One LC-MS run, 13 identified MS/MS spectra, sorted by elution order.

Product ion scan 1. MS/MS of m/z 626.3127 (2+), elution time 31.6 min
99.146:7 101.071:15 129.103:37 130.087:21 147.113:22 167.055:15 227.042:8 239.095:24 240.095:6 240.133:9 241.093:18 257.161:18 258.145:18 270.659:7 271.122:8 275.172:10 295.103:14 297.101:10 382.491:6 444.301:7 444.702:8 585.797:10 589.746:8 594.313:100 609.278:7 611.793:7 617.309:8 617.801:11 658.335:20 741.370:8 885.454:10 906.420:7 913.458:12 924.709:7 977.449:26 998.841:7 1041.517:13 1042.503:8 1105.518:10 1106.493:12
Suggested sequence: MRELQM(ox)TAQK 90%
What each peak is:
99.146 7 n/a
101.071 15 immonium Q
129.103 37 y1-18
130.087 21 y1-17
147.113 22 y1
167.055 15 n/a
227.042 8 n/a
239.095 24 n/a
240.095 6 n/a
240.133 9 n/a
241.093 18 n/a
257.161 18 y2-18
258.145 18 y2-17
270.659 7 n/a
271.122 8 b2-17
275.172 10 y2
295.103 14 n/a
297.101 10 n/a
382.491 6 n/a
444.301 7 n/a
444.702 8 b7-18^2
585.797 10 n/a
589.746 8 n/a
594.313 100 prec-64^2
609.278 7 n/a
611.793 7 n/a
617.309 8 prec-18^2
617.801 11 prec-17^2
658.335 20 b5
741.370 8 b6-64
885.454 10 n/a
906.420 7 b7
913.458 12 b8-64
924.709 7 n/a
977.449 26 b8
998.841 7 n/a
1041.517 13 b9-64
1042.503 8 n/a
1105.518 10 b9
1106.493 12 n/a

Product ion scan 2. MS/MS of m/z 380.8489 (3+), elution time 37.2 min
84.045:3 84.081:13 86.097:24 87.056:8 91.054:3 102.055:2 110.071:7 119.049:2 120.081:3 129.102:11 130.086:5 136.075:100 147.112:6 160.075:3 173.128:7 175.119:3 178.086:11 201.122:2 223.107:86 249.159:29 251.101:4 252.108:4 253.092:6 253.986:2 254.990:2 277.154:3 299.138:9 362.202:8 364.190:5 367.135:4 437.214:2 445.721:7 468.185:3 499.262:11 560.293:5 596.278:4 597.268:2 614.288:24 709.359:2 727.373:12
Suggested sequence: SYYIDHNTK 99%
What each peak is:
84.045 3 n/a
84.081 13 immonium K-17
86.097 24 immonium L/I
87.056 8 immonium N
91.054 3 n/a
102.055 2 n/a
110.071 7 immonium H
119.049 2 n/a
120.081 3 n/a
129.102 11 y1-18
130.086 5 y1-17
136.075 100 immonium Y
147.112 6 y1
160.075 3 n/a
173.128 7 n/a
175.119 3 n/a
178.086 11 n/a
201.122 2 n/a
223.107 86 a2
249.159 29 int. YI-28
251.101 4 b2
252.108 4 int. HN
253.092 6 int. DH
253.986 2 n/a
254.990 2 n/a
277.154 3 int. YI
299.138 9 n/a
362.202 8 y3
364.190 5 y6^2
367.135 4 int. DHN
437.214 2 n/a
445.721 7 y7^2
468.185 3 int. DHNT
499.262 11 y4
560.293 5 n/a
596.278 4 y5-18
597.268 2 y5-17
614.288 24 y5
709.359 2 y6-18
727.373 12 y6

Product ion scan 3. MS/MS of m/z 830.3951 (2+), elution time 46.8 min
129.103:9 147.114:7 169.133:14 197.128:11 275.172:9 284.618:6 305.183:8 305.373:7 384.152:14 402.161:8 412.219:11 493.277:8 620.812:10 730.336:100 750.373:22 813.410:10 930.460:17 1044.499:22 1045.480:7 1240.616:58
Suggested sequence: SGSSTPVNTVPENDGAK 90%
What each peak is:
129.103 9 y1-18
147.114 7 y1
169.133 14 int. PV-28
197.128 11 int. PV
275.172 9 y3
284.618 6 n/a
305.183 8 n/a
305.373 7 n/a
384.152 14 n/a
402.161 8 b5-18
412.219 11 int. TPVN
493.277 8 n/a
620.812 10 y12^2
730.336 100 b8
750.373 22 n/a
813.410 10 n/a
930.460 17 b10
1044.499 22 y10
1045.480 7 n/a
1240.616 58 y12

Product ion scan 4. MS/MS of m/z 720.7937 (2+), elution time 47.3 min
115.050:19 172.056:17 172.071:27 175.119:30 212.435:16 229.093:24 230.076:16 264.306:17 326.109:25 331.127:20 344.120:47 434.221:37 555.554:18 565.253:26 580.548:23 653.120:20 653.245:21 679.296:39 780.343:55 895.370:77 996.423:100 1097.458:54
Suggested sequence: GGGGDTTDTNMMQR 99%
What each peak is:
115.050 19 b2
172.056 17 n/a
172.071 27 b3
175.119 30 y1
212.435 16 n/a
229.093 24 b4
230.076 16 int. GGD
264.306 17 n/a
326.109 25 b5-18
331.127 20 n/a
344.120 47 b5
434.221 37 y3
555.554 18 n/a
565.253 26 y4
580.548 23 n/a
653.120 20 n/a
653.245 21 n/a
679.296 39 y5
780.343 55 y6
895.370 77 y7
996.423 100 y8
1097.458 54 y9

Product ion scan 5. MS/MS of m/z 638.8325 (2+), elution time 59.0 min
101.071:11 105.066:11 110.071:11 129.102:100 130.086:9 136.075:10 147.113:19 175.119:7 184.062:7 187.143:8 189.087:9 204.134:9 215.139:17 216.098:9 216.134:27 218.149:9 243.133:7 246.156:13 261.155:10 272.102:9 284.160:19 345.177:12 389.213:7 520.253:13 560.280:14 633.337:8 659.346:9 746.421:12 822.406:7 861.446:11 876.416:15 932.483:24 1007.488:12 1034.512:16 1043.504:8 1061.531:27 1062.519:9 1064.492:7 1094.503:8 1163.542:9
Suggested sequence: SKEADLLMQNK 99%
What each peak is:
101.071 11 immonium Q
105.066 11 n/a
110.071 11 n/a
129.102 100 y1-18
130.086 9 y1-17
136.075 10 n/a
147.113 19 y1
175.119 7 n/a
184.062 7 n/a
187.143 8 n/a
189.087 9 n/a
204.134 9 n/a
215.139 17 n/a
216.098 9 n/a
216.134 27 b2
218.149 9 n/a
243.133 7 n/a
246.156 13 n/a
261.155 10 y2
272.102 9 n/a
284.160 19 n/a
345.177 12 b3
389.213 7 y3
520.253 13 y4
560.280 14 n/a
633.337 8 y5
659.346 9 n/a
746.421 12 y6
822.406 7 n/a
861.446 11 y7
876.416 15 n/a
932.483 24 y8
1007.488 12 n/a
1034.512 16 n/a
1043.504 8 n/a
1061.531 27 y9
1062.519 9 n/a
1064.492 7 n/a
1094.503 8 n/a
1163.542 9 n/a

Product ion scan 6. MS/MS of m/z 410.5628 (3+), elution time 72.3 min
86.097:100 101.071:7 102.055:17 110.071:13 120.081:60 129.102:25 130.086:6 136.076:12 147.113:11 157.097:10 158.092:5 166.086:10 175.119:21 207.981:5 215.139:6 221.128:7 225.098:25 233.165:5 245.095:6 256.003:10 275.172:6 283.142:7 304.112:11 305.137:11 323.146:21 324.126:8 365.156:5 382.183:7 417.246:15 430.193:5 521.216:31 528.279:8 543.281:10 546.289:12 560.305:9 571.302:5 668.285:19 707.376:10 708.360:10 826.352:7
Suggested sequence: AKELELELER 90%
What each peak is:
86.097 100 immonium L/I
101.071 7 n/a
102.055 17 immonium E
110.071 13 n/a
120.081 60 n/a
129.102 25 n/a
130.086 6 n/a
136.076 12 n/a
147.113 11 n/a
157.097 10 n/a
158.092 5 y1-17
166.086 10 n/a
175.119 21 y1
207.981 5 n/a
215.139 6 n/a
221.128 7 n/a
225.098 25 n/a
233.165 5 n/a
245.095 6 n/a
256.003 10 n/a
275.172 6 n/a
283.142 7 n/a
304.112 11 n/a
305.137 11 n/a
323.146 21 n/a
324.126 8 n/a
365.156 5 n/a
382.183 7 n/a
417.246 15 y3
430.193 5 n/a
521.216 31 n/a
528.279 8 b9^2
543.281 10 n/a
546.289 12 y4
560.305 9 n/a
571.302 5 n/a
668.285 19 n/a
707.376 10 n/a
708.360 10 n/a
826.352 7 n/a

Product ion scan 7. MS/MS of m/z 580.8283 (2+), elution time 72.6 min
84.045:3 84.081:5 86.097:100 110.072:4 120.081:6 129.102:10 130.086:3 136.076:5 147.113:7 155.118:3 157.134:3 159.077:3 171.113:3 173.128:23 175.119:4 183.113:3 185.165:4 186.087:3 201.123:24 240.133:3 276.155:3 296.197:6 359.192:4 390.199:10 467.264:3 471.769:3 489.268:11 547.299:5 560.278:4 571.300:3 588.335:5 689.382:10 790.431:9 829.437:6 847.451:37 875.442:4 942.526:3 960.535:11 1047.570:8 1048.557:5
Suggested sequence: LSIGTTVVNEK 99%
What each peak is:
84.045 3 immonium E-18
84.081 5 immonium K-17
86.097 100 immonium L/I
110.072 4 n/a
120.081 6 n/a
129.102 10 y1-18
130.086 3 y1-17
136.076 5 n/a
147.113 7 y1
155.118 3 n/a
157.134 3 n/a
159.077 3 int. GT
171.113 3 int. IG
173.128 23 a2
175.119 4 n/a
183.113 3 b2-18
185.165 4 n/a
186.087 3 n/a
201.123 24 b2
240.133 3 n/a
276.155 3 y2
296.197 6 b3-18
359.192 4 int. SIGT
390.199 10 y3
467.264 3 n/a
471.769 3 y9-18^2
489.268 11 y4
547.299 5 n/a
560.278 4 n/a
571.300 3 n/a
588.335 5 y5
689.382 10 y6
790.431 9 y7
829.437 6 y8-18
847.451 37 y8
875.442 4 n/a
942.526 3 y9-18
960.535 11 y9
1047.570 8 y10
1048.557 5 n/a

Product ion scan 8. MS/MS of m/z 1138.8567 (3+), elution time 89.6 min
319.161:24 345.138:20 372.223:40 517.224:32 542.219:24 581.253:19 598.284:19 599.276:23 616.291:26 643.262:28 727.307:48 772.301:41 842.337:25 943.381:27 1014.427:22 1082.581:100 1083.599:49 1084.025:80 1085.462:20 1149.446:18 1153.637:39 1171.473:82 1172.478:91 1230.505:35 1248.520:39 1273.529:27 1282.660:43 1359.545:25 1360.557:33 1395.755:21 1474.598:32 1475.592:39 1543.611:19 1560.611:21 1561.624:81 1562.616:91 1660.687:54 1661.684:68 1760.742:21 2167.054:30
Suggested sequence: TGGNTETETEEVPEASEEEIEAPVQEEKPQK 90%
What each peak is:
319.161 24 n/a
345.138 20 int. NTE
372.223 40 y3
517.224 32 n/a
542.219 24 b6-18
581.253 19 n/a
598.284 19 n/a
599.276 23 n/a
616.291 26 n/a
643.262 28 b7-18
727.307 48 n/a
772.301 41 b8-18
842.337 25 n/a
943.381 27 n/a
1014.427 22 n/a
1082.581 100 y9
1083.599 49 n/a
1084.025 80 y19^2
1085.462 20 n/a
1149.446 18 b11
1153.637 39 y10
1171.473 82 n/a
1172.478 91 n/a
1230.505 35 b12-18
1248.520 39 b12
1273.529 27 n/a
1282.660 43 y11
1359.545 25 n/a
1360.557 33 n/a
1395.755 21 y12
1474.598 32 b14
1475.592 39 b14 iso1
1543.611 19 n/a
1560.611 21 n/a
1561.624 81 n/a
1562.616 91 n/a
1660.687 54 n/a
1661.684 68 n/a
1760.742 21 n/a
2167.054 30 y19

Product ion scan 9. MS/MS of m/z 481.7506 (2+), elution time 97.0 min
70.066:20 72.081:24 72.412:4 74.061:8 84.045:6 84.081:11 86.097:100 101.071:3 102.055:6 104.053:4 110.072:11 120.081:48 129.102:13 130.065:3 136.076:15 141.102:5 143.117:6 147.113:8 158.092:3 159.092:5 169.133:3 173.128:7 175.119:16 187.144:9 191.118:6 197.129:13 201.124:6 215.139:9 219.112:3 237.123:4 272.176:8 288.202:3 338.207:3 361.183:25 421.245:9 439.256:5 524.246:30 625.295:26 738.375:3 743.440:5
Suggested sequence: (pyro)-QILTYGER 99%
What each peak is:
70.066 20 n/a
72.081 24 n/a
72.412 4 n/a
74.061 8 immonium T
84.045 6 a1
84.081 11 n/a
86.097 100 immonium L/I
101.071 3 immonium Q
102.055 6 immonium E
104.053 4 n/a
110.072 11 n/a
120.081 48 n/a
129.102 13 n/a
130.065 3 n/a
136.076 15 immonium Y
141.102 5 n/a
143.117 6 n/a
147.113 8 n/a
158.092 3 y1-17
159.092 5 n/a
169.133 3 n/a
173.128 7 n/a
175.119 16 y1
187.144 9 int. LT-28
191.118 6 n/a
197.129 13 a2
201.124 6 n/a
215.139 9 int. LT
219.112 3 n/a
237.123 4 n/a
272.176 8 n/a
288.202 3 n/a
338.207 3 b3
361.183 25 y3
421.245 9 b4-18
439.256 5 b4
524.246 30 y4
625.295 26 y5
738.375 3 y6
743.440 5 n/a

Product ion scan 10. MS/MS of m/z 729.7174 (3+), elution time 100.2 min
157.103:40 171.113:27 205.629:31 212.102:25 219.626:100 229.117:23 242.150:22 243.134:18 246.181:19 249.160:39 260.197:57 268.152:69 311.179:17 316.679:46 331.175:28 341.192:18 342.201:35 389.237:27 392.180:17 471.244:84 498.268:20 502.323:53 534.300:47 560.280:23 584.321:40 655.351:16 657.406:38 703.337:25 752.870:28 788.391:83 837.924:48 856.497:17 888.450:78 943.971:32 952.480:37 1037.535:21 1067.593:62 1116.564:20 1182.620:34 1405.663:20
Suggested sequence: LGIQTVAVYSDADRDSLHVK 90%
What each peak is:
157.103 40 n/a
171.113 27 b2
205.629 31 n/a
212.102 25 n/a
219.626 100 n/a
229.117 23 n/a
242.150 22 n/a
243.134 18 n/a
246.181 19 y2
249.160 39 n/a
260.197 57 n/a
268.152 69 n/a
311.179 17 n/a
316.679 46 n/a
331.175 28 n/a
341.192 18 n/a
342.201 35 n/a
389.237 27 n/a
392.180 17 n/a
471.244 84 n/a
498.268 20 n/a
502.323 53 n/a
534.300 47 n/a
560.280 23 n/a
584.321 40 n/a
655.351 16 n/a
657.406 38 n/a
703.337 25 y12^2
752.870 28 y13^2
788.391 83 y14^2
837.924 48 y15^2
856.497 17 n/a
888.450 78 y16^2
943.971 32 y17-17^2
952.480 37 y17^2
1037.535 21 y19^2
1067.593 62 n/a
1116.564 20 n/a
1182.620 34 n/a
1405.663 20 y12

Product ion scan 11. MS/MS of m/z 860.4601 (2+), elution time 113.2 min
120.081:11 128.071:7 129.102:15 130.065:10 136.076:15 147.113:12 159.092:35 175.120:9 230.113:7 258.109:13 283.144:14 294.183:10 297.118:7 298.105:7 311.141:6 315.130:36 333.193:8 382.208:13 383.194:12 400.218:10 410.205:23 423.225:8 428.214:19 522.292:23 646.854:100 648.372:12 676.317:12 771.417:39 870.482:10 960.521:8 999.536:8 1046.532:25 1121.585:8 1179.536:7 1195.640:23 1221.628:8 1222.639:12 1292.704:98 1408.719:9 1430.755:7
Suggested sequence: QEGLPPVEVPAAAQWK 99%
What each peak is:
120.081 11 n/a
128.071 7 n/a
129.102 15 y1-18
130.065 10 n/a
136.076 15 n/a
147.113 12 y1
159.092 35 immonium W
175.120 9 n/a
230.113 7 a2
258.109 13 b2
283.144 14 n/a
294.183 10 int. PPV
297.118 7 b3-18
298.105 7 b3-17
311.141 6 n/a
315.130 36 b3
333.193 8 y2
382.208 13 n/a
383.194 12 n/a
400.218 10 a4
410.205 23 b4-18
423.225 8 int. PPVE
428.214 19 b4
522.292 23 int. PPVEV
646.854 100 y12^2
648.372 12 n/a
676.317 12 n/a
771.417 39 y7
870.482 10 y8
960.521 8 n/a
999.536 8 y9
1046.532 25 n/a
1121.585 8 n/a
1179.536 7 n/a
1195.640 23 y11
1221.628 8 n/a
1222.639 12 n/a
1292.704 98 y12
1408.719 9 n/a
1430.755 7 n/a

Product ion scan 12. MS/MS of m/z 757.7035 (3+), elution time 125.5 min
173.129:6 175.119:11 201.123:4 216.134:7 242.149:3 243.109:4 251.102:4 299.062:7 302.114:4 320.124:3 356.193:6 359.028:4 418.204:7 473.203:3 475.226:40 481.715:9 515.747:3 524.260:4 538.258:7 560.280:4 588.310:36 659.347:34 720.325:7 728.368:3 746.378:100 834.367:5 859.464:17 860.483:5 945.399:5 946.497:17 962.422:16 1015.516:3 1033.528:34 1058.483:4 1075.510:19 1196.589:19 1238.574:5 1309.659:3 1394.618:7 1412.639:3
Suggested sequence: SKEDM(ox)LNQLYSSISAIGNER 99%
What each peak is:
173.129 6 int. SI-28
175.119 11 y1
201.123 4 int. SI
216.134 7 b2
242.149 3 int. QL
243.109 4 int. NQ
251.102 4 int. YS
299.062 7 n/a
302.114 4 n/a
320.124 3 n/a
356.193 6 int. LNQ
359.028 4 n/a
418.204 7 y3
473.203 3 b8-17^2
475.226 40 y4
481.715 9 b8^2
515.747 3 n/a
524.260 4 n/a
538.258 7 b9^2
560.280 4 n/a
588.310 36 y5
659.347 34 y6
720.325 7 b6
728.368 3 y7-18
746.378 100 y7
834.367 5 b7
859.464 17 y8
860.483 5 n/a
945.399 5 b8-17
946.497 17 y9
962.422 16 b8
1015.516 3 y10-18
1033.528 34 y10
1058.483 4 b9-17
1075.510 19 b9
1196.589 19 y11
1238.574 5 b10
1309.659 3 n/a
1394.618 7 b12-18
1412.639 3 b12

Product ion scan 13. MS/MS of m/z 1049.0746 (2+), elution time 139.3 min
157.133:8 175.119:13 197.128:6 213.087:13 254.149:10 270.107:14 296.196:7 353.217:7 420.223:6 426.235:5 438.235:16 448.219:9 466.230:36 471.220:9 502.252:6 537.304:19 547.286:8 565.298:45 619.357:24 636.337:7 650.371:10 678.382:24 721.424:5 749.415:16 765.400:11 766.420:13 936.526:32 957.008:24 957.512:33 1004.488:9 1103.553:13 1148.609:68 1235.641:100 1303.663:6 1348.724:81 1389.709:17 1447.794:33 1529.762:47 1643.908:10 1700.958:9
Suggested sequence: ALPDGPVVISPDGLFPSLFR 99%
What each peak is:
157.133 8 a2
175.119 13 y1
197.128 6 int. PV
213.087 13 int. PD
254.149 10 int. GPV
270.107 14 int. PDG
296.196 7 int. PVV
353.217 7 int. GPVV
420.223 6 n/a
426.235 5 n/a
438.235 16 n/a
448.219 9 n/a
466.230 36 int. PDGPV
471.220 9 n/a
502.252 6 n/a
537.304 19 n/a
547.286 8 n/a
565.298 45 int. PDGPVV
619.357 24 y5
636.337 7 n/a
650.371 10 n/a
678.382 24 n/a
721.424 5 a8
749.415 16 b8
765.400 11 n/a
766.420 13 y6
936.526 32 y8
957.008 24 y18^2
957.512 33 y18^2 iso1
1004.488 9 n/a
1103.553 13 n/a
1148.609 68 y10
1235.641 100 y11
1303.663 6 n/a
1348.724 81 y12
1389.709 17 n/a
1447.794 33 y13
1529.762 47 n/a
1643.908 10 y15
1700.958 9 y16
Looks chimeric with: VAVDGQPESIVQDIENMVR [z=2] - y8 1004.488, y9 1103.553, y11 1303.663, y13 1529.762

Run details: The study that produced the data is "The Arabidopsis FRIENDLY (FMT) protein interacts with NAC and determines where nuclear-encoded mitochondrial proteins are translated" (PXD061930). Organism(s): Arabidopsis thaliana. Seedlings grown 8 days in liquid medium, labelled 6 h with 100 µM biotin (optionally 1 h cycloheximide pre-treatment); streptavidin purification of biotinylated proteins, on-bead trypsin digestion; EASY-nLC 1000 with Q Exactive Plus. Recorded for this sample: material: seedlings; time: 8 days growth, 6 h biotin labelling; medium: liquid medium; extract: streptavidin-purified biotinylated proteins, on-bead trypsin digest. Digestion: trypsin. Instrument used: Q Exactive Plus.